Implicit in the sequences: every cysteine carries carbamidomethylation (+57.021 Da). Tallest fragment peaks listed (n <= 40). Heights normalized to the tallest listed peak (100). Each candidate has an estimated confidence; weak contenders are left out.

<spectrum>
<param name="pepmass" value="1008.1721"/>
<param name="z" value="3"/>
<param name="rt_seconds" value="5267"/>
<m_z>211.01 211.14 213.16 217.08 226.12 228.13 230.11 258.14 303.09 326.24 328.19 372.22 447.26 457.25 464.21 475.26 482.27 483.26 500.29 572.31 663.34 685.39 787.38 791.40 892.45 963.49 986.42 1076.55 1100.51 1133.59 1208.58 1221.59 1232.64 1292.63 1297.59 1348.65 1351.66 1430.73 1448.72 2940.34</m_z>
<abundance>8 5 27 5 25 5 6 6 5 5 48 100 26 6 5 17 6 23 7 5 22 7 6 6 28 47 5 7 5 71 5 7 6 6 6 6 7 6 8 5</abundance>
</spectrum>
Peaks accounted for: 372.22: y3 | 500.29: y4 | 663.34: y5 | 791.40: y6 | 892.45: y7 | 963.49: y8 | 1076.55: y9 | 1133.59: y10 | 1232.64: y11 | 1448.72: y13 | 213.16: b2 | 328.19: b3 | 475.26: b4 | 572.31: b5 | 685.39: b6 | 258.14: y2-NH3 | 483.26: y4-NH3 | 1430.73: y13-H2O | 457.25: b4-H2O | 447.26: a4 | 211.14: int PL | 217.08: int DT | 226.12: int QP | 228.13: int NI | 230.11: int TQ | 464.21: int ATQY
Top candidate: IVDFPLSNCVNSNIDTVGIATQYQPQK picked at isotope +1
Confidence: 65%
Alternatives: IVDFPLSNCVNSDIDTVGIATQYQPQK - 25%
Observed mass: 3021.494 Da (M+1 peak)

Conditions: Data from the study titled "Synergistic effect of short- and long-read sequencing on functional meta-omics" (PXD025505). Experimental condition: organism: human gut metagenome; material: feces; clinical group: healthy; extract: protein fraction from sequential DNA/RNA/protein extraction, in-gel tryptic digest. Enzyme: trypsin. Measured on Q Exactive HF.